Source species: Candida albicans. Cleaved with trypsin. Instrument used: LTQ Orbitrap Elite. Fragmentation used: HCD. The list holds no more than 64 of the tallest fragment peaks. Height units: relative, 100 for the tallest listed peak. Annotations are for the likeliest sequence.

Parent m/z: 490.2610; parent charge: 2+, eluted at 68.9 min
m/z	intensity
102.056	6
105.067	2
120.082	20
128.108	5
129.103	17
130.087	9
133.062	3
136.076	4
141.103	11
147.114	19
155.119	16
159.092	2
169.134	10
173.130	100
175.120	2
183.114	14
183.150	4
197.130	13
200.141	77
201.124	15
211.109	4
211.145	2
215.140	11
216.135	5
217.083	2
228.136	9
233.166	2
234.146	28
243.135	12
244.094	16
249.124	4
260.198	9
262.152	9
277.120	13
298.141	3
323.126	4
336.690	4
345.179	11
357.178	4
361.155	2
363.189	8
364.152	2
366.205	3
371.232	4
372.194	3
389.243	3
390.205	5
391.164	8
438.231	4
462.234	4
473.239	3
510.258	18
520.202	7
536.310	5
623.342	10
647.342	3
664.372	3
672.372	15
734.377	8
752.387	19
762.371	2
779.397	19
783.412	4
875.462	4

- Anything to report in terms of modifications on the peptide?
  No reportable modification.

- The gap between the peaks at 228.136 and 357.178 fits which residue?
  The residue mass of glutamate (E) is 129.043, which matches the gap of 129.042.

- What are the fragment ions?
  147.11: y1, 234.15: y2, 363.19: y3, 510.26: y4, 623.34: y5, 752.39: y6, 228.14: b2, 357.18: b3, 129.10: y1-H2O, 130.09: y1-NH3, 216.14: y2-H2O, 345.18: y3-H2O, 734.38: y6-H2O, 211.11: b2-NH3, 200.14: a2, 364.15: FES internal, 372.19: EIF-H2O internal, 390.21: EIF internal, 102.06: immonium E, 120.08: immonium F

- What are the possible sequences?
  NIEIFESK, 99%